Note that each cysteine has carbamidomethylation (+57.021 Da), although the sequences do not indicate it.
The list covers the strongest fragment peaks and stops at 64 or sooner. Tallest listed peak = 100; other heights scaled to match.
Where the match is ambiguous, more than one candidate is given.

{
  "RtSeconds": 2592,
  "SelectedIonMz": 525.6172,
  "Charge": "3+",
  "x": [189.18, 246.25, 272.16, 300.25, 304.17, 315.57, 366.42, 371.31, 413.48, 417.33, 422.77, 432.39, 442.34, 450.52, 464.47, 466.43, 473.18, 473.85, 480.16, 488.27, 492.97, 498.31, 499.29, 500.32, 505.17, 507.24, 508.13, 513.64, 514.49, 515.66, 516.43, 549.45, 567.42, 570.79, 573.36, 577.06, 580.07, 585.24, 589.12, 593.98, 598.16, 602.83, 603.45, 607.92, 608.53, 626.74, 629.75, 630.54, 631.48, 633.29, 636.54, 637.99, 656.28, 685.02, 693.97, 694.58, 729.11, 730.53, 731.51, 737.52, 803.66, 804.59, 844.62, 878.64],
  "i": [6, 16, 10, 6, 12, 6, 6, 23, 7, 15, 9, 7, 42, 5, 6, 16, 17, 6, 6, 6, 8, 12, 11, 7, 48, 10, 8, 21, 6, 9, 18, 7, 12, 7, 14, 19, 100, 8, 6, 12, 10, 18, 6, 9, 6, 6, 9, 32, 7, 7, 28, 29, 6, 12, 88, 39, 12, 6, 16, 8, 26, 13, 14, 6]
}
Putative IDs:
1. TSDLVSKLTGMAVPR (confident)
Modifications: none; Chemical formula: C67H119N19O22S; Monoisotopic mass: 1573.8498 Da; Precursor error: -12.7 ppm; Bond coverage: 11 of 14; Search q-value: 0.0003; Source protein: 2-isopropylmalate synthase (leuA, P94565); Position in protein: 268-282; Observed mass: 1573.830 Da; Order not shown by the fragments: K7-T9, P14-R15
Fragment assignments:
b2 189.18
y2 272.16
b3 304.17
y3 371.31
b4 417.33
y8²⁺ or b8²⁺ 422.77
y4 442.34
b9-H2O²⁺ 464.47
b10-H2O²⁺ 492.97
b5-H2O 498.31
b5 516.43
b11²⁺ 567.42
y5 573.36
y11²⁺ 580.07
b12-H2O²⁺ 593.98
b12²⁺ 602.83
b6 603.45
y6 630.54
y6 13C 631.48
y12²⁺ 636.54
y13²⁺ 693.97
y7 or b7 731.51
y14²⁺ 737.52
y8 or b8 844.62

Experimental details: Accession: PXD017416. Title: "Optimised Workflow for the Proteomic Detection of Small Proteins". The sample was obtained from Bacillus subtilis subsp. subtilis str. 168. Recorded for this sample: strain: 168 trp+; material: cells (intracellular proteins); extract: Arg-C digest; method: LTQ Orbitrap Elite, CID. The spectra were recorded with CID fragmentation. Expect fragment mass errors of up to 0.5 m/z.